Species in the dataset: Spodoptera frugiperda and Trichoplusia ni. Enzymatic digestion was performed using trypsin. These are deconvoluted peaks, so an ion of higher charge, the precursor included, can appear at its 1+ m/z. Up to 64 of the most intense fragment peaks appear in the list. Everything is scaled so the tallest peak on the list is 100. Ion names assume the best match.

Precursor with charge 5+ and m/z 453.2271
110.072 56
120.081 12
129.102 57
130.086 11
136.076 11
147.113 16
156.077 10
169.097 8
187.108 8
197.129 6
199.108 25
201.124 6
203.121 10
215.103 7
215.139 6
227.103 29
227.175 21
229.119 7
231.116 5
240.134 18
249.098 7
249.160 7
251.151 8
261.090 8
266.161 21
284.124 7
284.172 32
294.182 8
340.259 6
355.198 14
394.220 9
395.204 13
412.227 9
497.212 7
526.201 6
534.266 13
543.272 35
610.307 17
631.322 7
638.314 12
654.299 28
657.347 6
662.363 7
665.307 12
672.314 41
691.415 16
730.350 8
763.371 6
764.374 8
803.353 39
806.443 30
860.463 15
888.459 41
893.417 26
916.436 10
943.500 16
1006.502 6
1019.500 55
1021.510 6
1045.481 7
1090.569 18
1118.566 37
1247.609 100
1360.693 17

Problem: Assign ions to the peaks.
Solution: imm H 110.07 | y1-H2O 129.10 | y1-NH3 130.09 | y1 147.11 | b2 197.13 | y2-H2O 266.16 | int(PAD) 284.12 | y2 284.17 | int(PEK) 355.20 | y3-H2O 394.22 | y3-NH3 395.20 | y3 412.23 | int(PADLH) 534.27 | y4 543.27 | int(PEKPAD) 638.31 | y5-H2O 654.30 | int(PADLHM) 665.31 | y5 672.31 | y12++ 763.37 | y6 803.35 | y7 916.44 | y8 1045.48 | a10 1090.57 | b10 1118.57

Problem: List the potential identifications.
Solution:
* VPEKPADLHMVEIMEMQHK, firm, 99%

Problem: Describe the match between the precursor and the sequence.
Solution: Error in ppm: -0.7 (calculated m/z 453.2274).